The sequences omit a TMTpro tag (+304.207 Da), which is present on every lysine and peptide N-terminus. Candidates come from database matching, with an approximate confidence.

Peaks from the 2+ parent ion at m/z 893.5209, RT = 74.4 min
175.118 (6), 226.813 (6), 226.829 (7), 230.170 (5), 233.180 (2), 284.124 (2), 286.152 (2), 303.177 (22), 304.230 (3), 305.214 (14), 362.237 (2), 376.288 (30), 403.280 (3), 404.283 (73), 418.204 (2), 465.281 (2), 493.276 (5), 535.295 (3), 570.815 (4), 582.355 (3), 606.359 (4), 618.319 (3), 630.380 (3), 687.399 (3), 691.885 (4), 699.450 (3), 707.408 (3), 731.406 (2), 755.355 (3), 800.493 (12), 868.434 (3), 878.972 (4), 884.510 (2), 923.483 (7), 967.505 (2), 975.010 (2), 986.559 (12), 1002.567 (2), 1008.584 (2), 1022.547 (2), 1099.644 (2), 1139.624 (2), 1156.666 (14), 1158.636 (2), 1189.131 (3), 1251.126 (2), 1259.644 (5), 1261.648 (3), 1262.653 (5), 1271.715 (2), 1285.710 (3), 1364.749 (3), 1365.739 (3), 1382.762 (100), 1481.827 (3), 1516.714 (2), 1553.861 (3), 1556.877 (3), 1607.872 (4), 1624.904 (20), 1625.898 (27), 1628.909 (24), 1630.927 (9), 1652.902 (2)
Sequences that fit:
1. VPEGIGETAIVQIR - good, 95%
Molecular formula: C73[13C]7H137N19[15N]2O24 | Calculated mass: 1785.0321 Da | Error: -2.7 ppm | Intensity explained: 53% | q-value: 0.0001 | Order not shown by the fragments: I5-T8, V11-I13
Assigned peaks: 175.118 -> y1; 284.124 -> int(PEG); 305.214 -> tag ion; 376.288 -> a1; 404.283 -> b1; 630.380 -> b3; 687.399 -> b4; 691.885 -> y13^2; 699.450 -> y6; 884.510 -> precursor-18^2; 1099.644 -> y10; 1156.666 -> y11; 1158.636 -> b9; 1271.715 -> b10; 1285.710 -> y12; 1364.749 -> y13-18; 1365.739 -> y13-17; 1382.762 -> y13; 1481.827 -> b12-17
Probable co-eluting peptide: GMLTTDVESYDKLSLDQR, charge 3, m/z 893.81; its peaks: 303.177 -> y2; 418.204 -> y3; 493.276 -> b2; 606.359 -> b3; 618.319 -> y5; 707.408 -> b4; 731.406 -> y6; 923.483 -> b6; 1022.547 -> b7; 1516.714 -> b11

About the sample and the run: Peptides were produced with trypsin as the protease. The mass spectrometer used for acquisition was Orbitrap Fusion Lumos.